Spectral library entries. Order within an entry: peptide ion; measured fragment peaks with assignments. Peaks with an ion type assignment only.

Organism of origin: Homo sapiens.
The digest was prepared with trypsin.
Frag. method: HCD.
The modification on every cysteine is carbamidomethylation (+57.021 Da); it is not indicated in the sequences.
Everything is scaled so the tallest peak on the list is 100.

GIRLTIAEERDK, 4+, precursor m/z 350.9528
102.055, int 15 "imm E"
112.087, int 11 "imm R-NH3"
129.103, int 13 "y1-H2O"
130.086, int 13 "y1-NH3"
143.118, int 55 "a2"
147.113, int 15 "y1"
157.134, int 13 "int(IA-CO)"
164.110, int 8 "b3²⁺"
171.113, int 9 "b2"
173.093, int 25 "int(AE-CO)"
185.128, int 7 "int(IA)"
187.145, int 23 "int(LT-CO)"
197.129, int 3 "int(LT-H2O)"
201.087, int 18 "int(AE)"
215.138, int 4 "int(LT)"
265.140, int 10 "y4-H2O²⁺"
270.191, int 9 "int(IR)"
271.177, int 3 "b5²⁺"
274.145, int 10 "y4²⁺"
299.219, int 3 "a3"
327.214, int 48 "b3"
329.664, int 16 "y5-H2O²⁺"
338.666, int 14 "y5²⁺"
353.228, int 4 "int(RLT-H2O)"
365.669, int 2 "y6-NH3²⁺"
371.240, int 17 "int(RLT)"
374.186, int 100 "y6²⁺"
401.176, int 4 "int(ERD)"
410.898, int 14 "y10³⁺"
412.303, int 10 "a4"
418.241, int 12 "y3"
430.727, int 16 "y7²⁺"
440.298, int 14 "b4"
484.325, int 17 "int(IRLT)"
486.230, int 2 "int(AEER)"
513.352, int 11 "a5"
523.339, int 20 "b5-H2O"
529.274, int 14 "y4-H2O"
530.221, int 8 "int(EERD)"
541.346, int 36 "b5"
547.284, int 51 "y4"
658.313, int 11 "y5-H2O"
676.327, int 53 "y5"
729.349, int 3 "y6-H2O"
730.343, int 3 "y6-NH3"
747.365, int 54 "y6"
Estimated confidence: 99%

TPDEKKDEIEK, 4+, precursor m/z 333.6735
102.055, int 7 "imm E"
129.103, int 89 "y1-H2O"
130.086, int 42 "y1-NH3"
147.113, int 58 "y1"
171.113, int 6 "a2"
258.145, int 36 "y2-H2O"
276.157, int 17 "y2"
314.136, int 18 "b3"
340.188, int 5 "y8³⁺"
342.129, int 7 "int(PDE)"
389.239, int 7 "y3"
410.880, int 100 "y10³⁺"
445.250, int 6 "y7²⁺"
500.272, int 4 "y4-H2O"
500.769, int 17 "y8-H2O²⁺"
518.281, int 5 "y4"
558.778, int 7 "y9-NH3²⁺"
567.289, int 28 "y9²⁺"
633.306, int 13 "y5"
761.399, int 5 "y6"
Estimated confidence: 99%